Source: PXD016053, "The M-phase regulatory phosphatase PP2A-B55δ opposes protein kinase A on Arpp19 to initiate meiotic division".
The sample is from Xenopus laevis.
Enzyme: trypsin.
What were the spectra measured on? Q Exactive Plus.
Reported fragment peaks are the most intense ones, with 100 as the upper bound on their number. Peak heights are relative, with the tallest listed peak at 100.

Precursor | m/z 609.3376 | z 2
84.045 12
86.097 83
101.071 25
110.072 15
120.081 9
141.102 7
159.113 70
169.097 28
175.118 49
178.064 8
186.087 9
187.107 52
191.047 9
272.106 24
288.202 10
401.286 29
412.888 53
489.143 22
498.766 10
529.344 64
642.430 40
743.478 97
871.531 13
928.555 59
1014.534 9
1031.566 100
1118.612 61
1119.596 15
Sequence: VSCGQTIQLLR, probability 0.99
Modifications: none
Elemental formula: C51H92N16O16S
Explained intensity: 80%
Bond coverage: 9 of 10
Order not shown by the fragments: V1-S2
Matched peaks: imm(Q-17) at 84.045; imm(L/I) at 86.097; imm(Q) at 101.071; a2 at 159.113; b2-18 at 169.097; y1 at 175.118; int(GQ) at 186.087; b2 at 187.107; int(SC) at 191.047; b3-18 at 272.106; y2 at 288.202; y3 at 401.286; y4 at 529.344; y5 at 642.430; y6 at 743.478; y7 at 871.531; y8 at 928.555; y9-17 at 1014.534; y9 at 1031.566